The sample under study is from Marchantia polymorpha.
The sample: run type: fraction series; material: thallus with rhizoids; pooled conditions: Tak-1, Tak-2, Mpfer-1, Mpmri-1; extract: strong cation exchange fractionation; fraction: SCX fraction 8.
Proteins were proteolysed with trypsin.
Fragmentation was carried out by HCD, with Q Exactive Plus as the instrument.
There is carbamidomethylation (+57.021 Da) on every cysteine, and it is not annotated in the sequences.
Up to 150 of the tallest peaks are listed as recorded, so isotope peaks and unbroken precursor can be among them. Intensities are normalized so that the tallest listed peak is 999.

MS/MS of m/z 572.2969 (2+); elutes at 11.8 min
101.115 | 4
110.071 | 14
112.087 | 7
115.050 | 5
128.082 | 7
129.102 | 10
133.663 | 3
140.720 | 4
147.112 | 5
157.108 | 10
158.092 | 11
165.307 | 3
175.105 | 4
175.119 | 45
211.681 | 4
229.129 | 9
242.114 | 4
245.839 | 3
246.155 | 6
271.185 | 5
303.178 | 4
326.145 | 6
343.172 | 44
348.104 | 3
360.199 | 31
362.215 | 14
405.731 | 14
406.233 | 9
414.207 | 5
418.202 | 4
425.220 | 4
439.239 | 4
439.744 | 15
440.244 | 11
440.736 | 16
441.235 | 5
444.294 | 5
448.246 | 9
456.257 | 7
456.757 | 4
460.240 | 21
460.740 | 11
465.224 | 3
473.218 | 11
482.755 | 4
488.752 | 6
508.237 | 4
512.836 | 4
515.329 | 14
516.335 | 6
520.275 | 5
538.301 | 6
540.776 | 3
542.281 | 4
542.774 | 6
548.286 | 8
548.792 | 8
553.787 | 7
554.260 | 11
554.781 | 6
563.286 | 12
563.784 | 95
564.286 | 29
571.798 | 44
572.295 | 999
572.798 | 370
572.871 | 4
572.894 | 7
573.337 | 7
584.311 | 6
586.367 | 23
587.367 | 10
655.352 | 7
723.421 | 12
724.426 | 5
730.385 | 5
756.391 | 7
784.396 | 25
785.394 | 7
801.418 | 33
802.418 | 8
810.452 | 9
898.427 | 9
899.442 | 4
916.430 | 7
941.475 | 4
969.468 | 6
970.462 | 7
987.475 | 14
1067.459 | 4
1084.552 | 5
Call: RADAAVAEGGAR
Assignment confidence: firm
Elemental formula: C45H78N18O17
Error: +0.0 ppm
Bonds covered: 10 of 11
Protein: Glycosyltransferase (AXG93_1403s1010, A0A176VGQ3)
Residues: 491-502
Observed mass: 1142.579 Da
Order not shown by the fragments: A5-V6
Fragment ions:
mz,ion
112.087,R-NH3 immonium
115.050,internal GG
157.108,y1-H2O
158.092,y1-NH3
175.119,y1
229.129,y2-NH3
246.155,y2
303.178,y3
326.145,b3-NH3
343.172,b3
360.199,y4
414.207,b4
563.286,p-H2O(2+)
563.784,p-NH3(2+)
564.286,p-NH3(2+) 13C
572.295,p(2+)
572.798,p(2+) 13C
584.311,b6
655.352,b7
730.385,y8
784.396,b8
785.394,b8 13C
801.418,y9
802.418,y9 13C
898.427,b10
916.430,y10
941.475,a11
969.468,b11
970.462,y11-NH3
987.475,y11